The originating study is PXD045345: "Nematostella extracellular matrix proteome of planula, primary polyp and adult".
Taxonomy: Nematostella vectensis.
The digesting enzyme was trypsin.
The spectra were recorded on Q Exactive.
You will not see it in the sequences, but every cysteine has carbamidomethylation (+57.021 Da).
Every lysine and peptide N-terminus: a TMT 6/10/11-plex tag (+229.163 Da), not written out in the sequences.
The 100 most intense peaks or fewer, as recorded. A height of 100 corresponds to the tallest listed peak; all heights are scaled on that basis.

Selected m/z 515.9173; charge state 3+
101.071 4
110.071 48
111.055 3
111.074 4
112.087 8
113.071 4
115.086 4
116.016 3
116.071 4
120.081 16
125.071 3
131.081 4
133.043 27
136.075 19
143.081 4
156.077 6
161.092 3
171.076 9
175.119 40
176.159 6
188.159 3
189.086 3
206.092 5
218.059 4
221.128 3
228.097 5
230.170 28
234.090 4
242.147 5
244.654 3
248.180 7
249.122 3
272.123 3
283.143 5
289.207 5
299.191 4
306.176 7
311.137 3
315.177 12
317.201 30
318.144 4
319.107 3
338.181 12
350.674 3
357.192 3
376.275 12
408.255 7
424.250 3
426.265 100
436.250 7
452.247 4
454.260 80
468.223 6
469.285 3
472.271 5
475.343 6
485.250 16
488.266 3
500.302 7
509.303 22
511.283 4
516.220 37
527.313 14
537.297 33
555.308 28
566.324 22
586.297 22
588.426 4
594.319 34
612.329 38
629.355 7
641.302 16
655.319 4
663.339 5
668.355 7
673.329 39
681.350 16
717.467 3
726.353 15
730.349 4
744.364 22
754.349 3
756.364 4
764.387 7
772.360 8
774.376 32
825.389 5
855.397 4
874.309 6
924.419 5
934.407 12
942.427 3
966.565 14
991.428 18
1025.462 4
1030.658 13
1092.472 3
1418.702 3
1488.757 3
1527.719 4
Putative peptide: SHTGCTSTFYR
Posterior probability: 99%
Other candidates: none
Share of listed intensity explained: 67%
Bond coverage: 10 of 10
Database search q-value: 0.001
Source protein: C2H2-type domain-containing protein (NEMVEDRAFT_v1g33613, A7RTU9)
Protein positions: 147-157
Measured neutral mass: 1544.730 Da
Residues the ladder does not order: none
Fragment matches: immonium H 110.07 | immonium H isotope 111.07 | immonium R-NH3 112.09 | immonium F 120.08 | immonium C(cam) 133.04 | immonium Y 136.08 | int. TS-CO 161.09 | int. TS-H2O 171.08 | y1 175.12 | int. TS 189.09 | int. GC 218.06 | int. TF-CO 221.13 | cleaved tag 230.17 | int. TF 249.12 | int. FY-CO 283.14 | a1 289.21 | int. FY 311.14 | b1 317.20 | int. TGC 319.11 | y2 338.18 | a2 426.27 | b2-H2O 436.25 | b2 454.26 | y3-NH3 468.22 | y3 485.25 | a3 527.31 | b3-H2O 537.30 | b3 555.31 | y4 586.30 | b4-H2O 594.32 | b4 612.33 | y5-H2O 655.32 | y5 673.33 | a5 744.36 | b5-H2O 754.35 | y6-H2O 756.36 | b5 772.36 | y6 774.38 | b6-H2O 855.40 | y7 934.41 | b7-H2O 942.43 | y8 991.43 | y9 1092.47